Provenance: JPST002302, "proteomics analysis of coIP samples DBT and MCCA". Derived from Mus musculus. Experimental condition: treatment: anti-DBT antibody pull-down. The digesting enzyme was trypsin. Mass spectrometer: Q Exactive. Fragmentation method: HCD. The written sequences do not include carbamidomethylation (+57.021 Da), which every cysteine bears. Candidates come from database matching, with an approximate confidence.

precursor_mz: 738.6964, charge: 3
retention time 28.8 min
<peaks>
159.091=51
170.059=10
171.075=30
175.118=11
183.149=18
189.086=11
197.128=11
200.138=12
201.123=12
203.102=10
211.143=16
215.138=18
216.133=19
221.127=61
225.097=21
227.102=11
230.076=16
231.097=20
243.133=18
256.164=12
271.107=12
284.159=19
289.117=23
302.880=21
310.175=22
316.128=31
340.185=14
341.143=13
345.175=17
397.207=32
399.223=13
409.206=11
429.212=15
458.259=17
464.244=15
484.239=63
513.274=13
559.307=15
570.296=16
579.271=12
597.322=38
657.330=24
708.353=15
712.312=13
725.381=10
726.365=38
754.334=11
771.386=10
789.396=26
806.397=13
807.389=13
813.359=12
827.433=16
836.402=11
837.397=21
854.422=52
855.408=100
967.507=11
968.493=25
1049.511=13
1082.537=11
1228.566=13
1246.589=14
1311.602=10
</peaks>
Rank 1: SKELTTEIDN[+0.9840]NIEQISSYK selected as M+1
ID confidence: 80%
Close rivals: SKELTTEIDNNIEQ[+0.9840]ISSYK selected as M+1 - 5%
From protein: Keratin, type I cytoskeletal 10 (KRT10, P13645)
Protein's organism: Homo sapiens
Observed mass: 2213.067 Da (M+1 peak)
Annotation, assuming the first: 216.133 = b2+, 310.175 = y2+, 345.175 = b3+, 397.207 = y3+, 458.259 = b4+, 484.239 = y4+, 559.307 = b5+, 597.322 = y5+, 708.353 = y6-NH3+, 725.381 = y6+, 771.386 = b7-H2O+, 789.396 = b7+, 837.397 = y7-NH3+, 854.422 = y7+, 967.507 = y8+, 1228.566 = b11-H2O+, 1311.602 = y11+